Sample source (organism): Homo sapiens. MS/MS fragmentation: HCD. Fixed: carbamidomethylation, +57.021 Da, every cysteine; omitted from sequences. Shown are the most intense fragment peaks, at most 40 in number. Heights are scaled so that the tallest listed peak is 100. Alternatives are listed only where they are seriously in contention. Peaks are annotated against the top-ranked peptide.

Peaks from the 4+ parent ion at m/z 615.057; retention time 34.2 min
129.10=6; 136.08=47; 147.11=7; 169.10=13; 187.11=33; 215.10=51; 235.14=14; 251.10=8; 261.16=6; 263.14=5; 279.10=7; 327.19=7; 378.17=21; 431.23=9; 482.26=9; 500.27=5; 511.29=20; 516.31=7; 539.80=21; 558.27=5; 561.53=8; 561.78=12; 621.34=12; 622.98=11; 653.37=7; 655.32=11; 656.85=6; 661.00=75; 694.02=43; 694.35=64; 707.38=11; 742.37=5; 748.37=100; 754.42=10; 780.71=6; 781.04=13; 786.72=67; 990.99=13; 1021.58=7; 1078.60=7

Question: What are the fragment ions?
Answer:
  147.11 y1 +K
  261.16 y2 +N
  516.31 y5 +GVV
  653.37 y6 +H
  327.19 y6^2+
  754.42 y7 +T
  1021.58 y10 +PGL
  511.29 y10^2+
  1078.60 y11 +G
  539.80 y11^2+
  621.34 y12^2+ +Y
  656.85 y13^2+ +A
  707.38 y14^2+ +T
  622.98 y18^3+
  990.99 y19^2+ +N
  661.00 y19^3+
  694.02 y20^3+ +V
  748.37 y21^3+ +Y
  561.53 y21^4+
  786.72 y22^3+ +D
  215.10 b2 +VD
  378.17 b3 +Y
  129.10 y1-H2O
  187.11 a2
  235.14 int(YV-CO)
  251.10 int(DY-CO)
  263.14 int(YV)
  279.10 int(DY)
  136.08 imm Y
  561.78 y21^4+ M+1
  694.35 y20^3+ M+1

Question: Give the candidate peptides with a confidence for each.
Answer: VDYVNCGHVTAYGPGLTHGVVNK
Reliability: 0.99
Other possibilities: none close